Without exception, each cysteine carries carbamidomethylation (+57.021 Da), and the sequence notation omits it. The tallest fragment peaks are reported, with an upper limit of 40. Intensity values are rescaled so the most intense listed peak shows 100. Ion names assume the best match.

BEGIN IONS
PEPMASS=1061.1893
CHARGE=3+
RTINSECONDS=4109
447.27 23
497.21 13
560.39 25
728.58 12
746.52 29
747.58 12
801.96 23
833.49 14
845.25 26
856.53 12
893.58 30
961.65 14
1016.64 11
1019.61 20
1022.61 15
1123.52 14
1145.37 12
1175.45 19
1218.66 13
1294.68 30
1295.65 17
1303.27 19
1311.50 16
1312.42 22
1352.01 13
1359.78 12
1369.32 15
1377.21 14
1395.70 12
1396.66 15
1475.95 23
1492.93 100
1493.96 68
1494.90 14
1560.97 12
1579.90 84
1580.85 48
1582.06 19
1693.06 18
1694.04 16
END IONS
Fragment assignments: y4 (447.27) | y5 (560.39) | y6 (746.52) | b6 (833.49) | b14++ (845.25) | y7 (893.58) | b7 (961.65) | y8 (1022.61) | y9 (1123.52) | b20++ (1145.37) | y21++ (1175.45) | b21++ (1218.66) | b10 (1294.68) | y11 (1295.65) | y24++ (1377.21) | y12 (1396.66)
Sequence: KNWIQYKEGFGHLSPTGN[Deamidated]TEFWLGNEK [45%]; else KNWIQ[Deamidated]YKEGFGHLSPTGNTEFWLGNEK [10%]; else KN[Deamidated]WIQYKEGFGHLSPTGNTEFWLGNEK [10%]; else none of these [35%]
Too few site-determining ions to place the modification firmly.
Neutral mass: 3180.546 Da

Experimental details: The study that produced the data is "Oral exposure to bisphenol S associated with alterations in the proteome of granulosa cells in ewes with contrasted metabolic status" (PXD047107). Organism(s): Ovis aries. Conditions of this sample: strain: Ile-de-France; material: granulosa cells from preovulatory follicles; fraction: gel band 2. Cleavage enzyme: trypsin. Acquisition instrument: LTQ Orbitrap Velos. MS2 resolution: low (0.5 m/z tolerance).